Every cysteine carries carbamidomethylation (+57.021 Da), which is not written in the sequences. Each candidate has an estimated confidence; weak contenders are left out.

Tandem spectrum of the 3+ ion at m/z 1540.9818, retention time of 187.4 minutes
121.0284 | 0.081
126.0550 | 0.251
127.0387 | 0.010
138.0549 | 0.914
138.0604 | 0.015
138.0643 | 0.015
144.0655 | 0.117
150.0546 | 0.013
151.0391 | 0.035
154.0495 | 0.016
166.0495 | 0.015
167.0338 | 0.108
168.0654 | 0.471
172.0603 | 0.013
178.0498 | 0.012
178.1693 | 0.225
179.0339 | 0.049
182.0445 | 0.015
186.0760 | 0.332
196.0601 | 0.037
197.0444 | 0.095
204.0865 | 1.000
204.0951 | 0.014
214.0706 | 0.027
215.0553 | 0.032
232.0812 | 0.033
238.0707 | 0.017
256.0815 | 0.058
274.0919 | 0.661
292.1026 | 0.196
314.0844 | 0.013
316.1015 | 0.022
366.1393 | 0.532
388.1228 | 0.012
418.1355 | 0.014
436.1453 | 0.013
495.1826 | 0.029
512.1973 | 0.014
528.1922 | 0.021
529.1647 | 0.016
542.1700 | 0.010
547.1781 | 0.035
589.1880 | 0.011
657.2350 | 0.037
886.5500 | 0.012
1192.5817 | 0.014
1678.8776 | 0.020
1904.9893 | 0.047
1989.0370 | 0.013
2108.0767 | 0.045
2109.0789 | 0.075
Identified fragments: -
What it could be: unassigned
Neutral mass: 4619.924 Da

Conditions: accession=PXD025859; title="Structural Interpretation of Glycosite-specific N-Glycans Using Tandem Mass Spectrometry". Sample conditions: organism: Mus musculus; material: brain; treatment: untreated; extract: C18 desalting, MAX then HILIC glycopeptide enrichment. For digestion, trypsin was used. Data were collected with HCD fragmentation on Orbitrap Fusion Lumos.